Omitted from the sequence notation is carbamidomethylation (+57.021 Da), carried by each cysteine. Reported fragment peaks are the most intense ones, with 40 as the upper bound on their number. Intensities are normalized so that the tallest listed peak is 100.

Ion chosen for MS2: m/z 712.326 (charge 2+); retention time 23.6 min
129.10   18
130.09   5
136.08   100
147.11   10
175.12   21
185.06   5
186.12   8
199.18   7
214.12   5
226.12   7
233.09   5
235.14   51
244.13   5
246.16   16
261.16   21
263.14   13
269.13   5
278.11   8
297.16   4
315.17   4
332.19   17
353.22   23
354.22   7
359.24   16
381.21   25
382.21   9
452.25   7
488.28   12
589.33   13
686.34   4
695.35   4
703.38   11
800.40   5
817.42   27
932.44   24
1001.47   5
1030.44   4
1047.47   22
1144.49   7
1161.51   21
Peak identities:
ion	m/z
y1	175.12
y2	246.16
y3	359.24
y4	488.28
y5	589.33
y6	703.38
y7	817.42
y8	932.44
y9	1047.47
y10	1161.51
b2	263.14
y6-NH3	686.34
y9-NH3	1030.44
y10-NH3	1144.49
a2	235.14
int YN	278.11
imm. Y	136.08
Matches:
1. VYNN(deam)DNNTEIAR (confidence 98%)
PTMs: deamidation on N4 | Formula: C58H90N18O24 | Share of listed intensity explained: 64% | Cleavages seen: 10 of 11 | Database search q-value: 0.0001 | Organism: Proteus mirabilis | Measured neutral mass: 1422.637 Da

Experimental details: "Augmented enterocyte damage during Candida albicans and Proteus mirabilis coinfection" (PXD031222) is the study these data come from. The study's record names Candida albicans and Proteus mirabilis HI4320. Recorded for this sample: strain: HI4320; medium: KBM cell culture medium; treatment: none (unconditioned medium); time: 5 h. Cleaved with trypsin. The data come from Q Exactive HF.